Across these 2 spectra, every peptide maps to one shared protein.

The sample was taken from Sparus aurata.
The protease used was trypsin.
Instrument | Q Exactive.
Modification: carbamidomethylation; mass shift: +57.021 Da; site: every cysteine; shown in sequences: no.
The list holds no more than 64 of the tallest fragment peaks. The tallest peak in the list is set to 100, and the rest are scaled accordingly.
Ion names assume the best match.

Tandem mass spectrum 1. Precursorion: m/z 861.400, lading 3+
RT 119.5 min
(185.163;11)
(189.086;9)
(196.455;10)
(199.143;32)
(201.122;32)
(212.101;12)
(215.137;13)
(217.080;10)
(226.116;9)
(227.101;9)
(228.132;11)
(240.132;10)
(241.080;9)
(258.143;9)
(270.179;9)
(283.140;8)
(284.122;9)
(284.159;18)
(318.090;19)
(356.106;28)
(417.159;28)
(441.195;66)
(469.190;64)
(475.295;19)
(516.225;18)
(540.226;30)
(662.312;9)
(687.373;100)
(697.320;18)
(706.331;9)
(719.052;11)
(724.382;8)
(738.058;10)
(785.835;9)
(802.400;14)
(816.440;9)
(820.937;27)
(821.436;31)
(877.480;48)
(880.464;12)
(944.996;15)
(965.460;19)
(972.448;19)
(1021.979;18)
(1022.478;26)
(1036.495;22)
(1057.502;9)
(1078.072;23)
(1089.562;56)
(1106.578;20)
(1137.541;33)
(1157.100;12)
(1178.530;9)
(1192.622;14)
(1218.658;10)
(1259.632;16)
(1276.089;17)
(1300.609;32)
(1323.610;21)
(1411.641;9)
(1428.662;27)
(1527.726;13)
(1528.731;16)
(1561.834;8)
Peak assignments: y4 at 475.295 | y6 +PD at 687.373 | y7 +D at 802.400 | y8 +Y at 965.460 | y9 +A at 1036.495 | y10 +T at 1137.541 | y11 +Y at 1300.609 | y12 +Q at 1428.662 | y13 +V at 1527.726 | y17 2+ at 972.448 | y18 2+ +V at 1021.979 | y19 2+ +A at 1057.502 | b2 +[Gln->pyro-Glu]-QE at 241.080 | b3 +D at 356.106 | b4 +L at 469.190 | b5 +A at 540.226 | y12-NH3 at 1411.641 | a4 at 441.195 | internal DSD at 318.090 | internal VDSD at 417.159 | y18 2+ iso1 at 1022.478 | y13 iso1 at 1528.731
Hits:
1) [Gln->pyro-Glu]-QEDLAVDSDVVQYTAYDPDTARK (99%)

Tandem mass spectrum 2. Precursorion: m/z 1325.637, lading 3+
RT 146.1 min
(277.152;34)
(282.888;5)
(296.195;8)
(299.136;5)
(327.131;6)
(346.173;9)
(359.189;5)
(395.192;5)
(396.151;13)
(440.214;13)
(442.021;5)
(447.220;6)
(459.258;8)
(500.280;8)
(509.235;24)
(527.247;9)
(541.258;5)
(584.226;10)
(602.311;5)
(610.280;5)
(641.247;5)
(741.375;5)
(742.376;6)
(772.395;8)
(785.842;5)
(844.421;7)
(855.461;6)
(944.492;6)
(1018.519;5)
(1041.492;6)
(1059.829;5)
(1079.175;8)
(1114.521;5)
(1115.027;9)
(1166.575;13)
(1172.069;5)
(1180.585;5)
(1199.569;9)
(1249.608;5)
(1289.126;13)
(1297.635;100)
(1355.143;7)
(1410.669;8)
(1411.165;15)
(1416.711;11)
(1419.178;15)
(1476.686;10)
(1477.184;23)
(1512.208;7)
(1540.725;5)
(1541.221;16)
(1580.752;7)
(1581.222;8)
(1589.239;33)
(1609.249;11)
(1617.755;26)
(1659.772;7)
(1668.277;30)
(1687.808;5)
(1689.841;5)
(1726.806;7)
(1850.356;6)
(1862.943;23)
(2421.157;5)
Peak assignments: y4 at 500.280 | y6 +NQ at 742.376 | y7 +L at 855.461 | y8 +Y at 1018.519 | y12 at 1416.711 | y14 2+ +RD at 844.421 | y18 2+ at 1114.521 | y20 2+ +GL at 1199.569 | y22 2+ +PV at 1297.635 | y23 2+ +D at 1355.143 | y24 2+ +Q at 1419.178 | y25 2+ +D at 1476.686 | y26 2+ +A at 1512.208 | y27 2+ +G at 1540.725 | y28 2+ +P at 1589.239 | y29 2+ +G at 1617.755 | y30 2+ +T at 1668.277 | b2 +IY at 277.152 | b3 +Y at 440.214 | b4 +S at 527.247 | b6 +IT at 741.375 | y22-NH3 2+ at 1289.126 | y24-NH3 2+ at 1410.669 | y29-NH3 2+ at 1609.249 | y30-NH3 2+ at 1659.772 | b4-H2O at 509.235 | internal YY-CO at 299.136 | internal YY at 327.131 | internal SITG at 359.189 | internal PGADQD at 584.226 | y18 2+ iso1 at 1115.027 | y24-NH3 2+ iso1 at 1411.165 | y25 2+ iso1 at 1477.184 | y27 2+ iso1 at 1541.221
Hits:
1) IYYSITGPGADQDPVGLFFMDRDNGNLYLNQPLDR (99%)

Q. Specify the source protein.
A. Cadherin-1 (CDH1, A0A0E3DBY0).

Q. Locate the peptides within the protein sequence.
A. IYYSITGPGADQDPVGLFFMDRDNGNLYLNQPLDR (212-246), QEDLAVDSDVVQYTAYDPDTARK (520-542).

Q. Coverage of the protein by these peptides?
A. Sequence coverage: 58/902 residues, 6%.